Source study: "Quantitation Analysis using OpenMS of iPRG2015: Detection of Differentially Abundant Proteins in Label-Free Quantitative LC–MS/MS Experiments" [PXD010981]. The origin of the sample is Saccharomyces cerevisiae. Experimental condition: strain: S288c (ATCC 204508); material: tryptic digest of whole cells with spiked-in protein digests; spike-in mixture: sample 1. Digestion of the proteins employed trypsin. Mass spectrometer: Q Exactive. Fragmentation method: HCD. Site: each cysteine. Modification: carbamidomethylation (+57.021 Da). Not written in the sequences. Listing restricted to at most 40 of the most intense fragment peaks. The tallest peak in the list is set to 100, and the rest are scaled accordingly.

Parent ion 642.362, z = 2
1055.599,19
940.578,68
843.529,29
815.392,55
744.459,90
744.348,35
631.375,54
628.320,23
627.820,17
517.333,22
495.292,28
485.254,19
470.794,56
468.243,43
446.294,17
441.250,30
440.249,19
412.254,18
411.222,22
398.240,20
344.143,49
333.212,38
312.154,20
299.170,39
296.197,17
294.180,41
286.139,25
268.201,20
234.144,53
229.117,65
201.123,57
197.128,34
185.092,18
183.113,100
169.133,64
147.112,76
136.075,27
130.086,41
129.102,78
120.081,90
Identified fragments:
147.112: y1 +K
234.144: y2 +S
333.212: y3 +V
446.294: y4 +I
517.333: y5 +A
631.375: y6 +N
744.459: y7 +L
843.529: y8 +V
940.578: y9 +P
470.794: y9(2+)
1055.599: y10 +D
229.117: b2 +LD
344.143: b3 +D
129.102: y1-H2O
130.086: y1-NH3
201.123: a2
169.133: int PV-CO
197.128: int PV
299.170: int LNA
312.154: int DPV
398.240: int VLNA
412.254: int LNAI
495.292: int PVLNA
Assignment: LDDPVLNAIVSK, secure, 99%
Mods: none
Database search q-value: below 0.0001
From protein: Nucleoporin NUP85 (NUP85, P46673)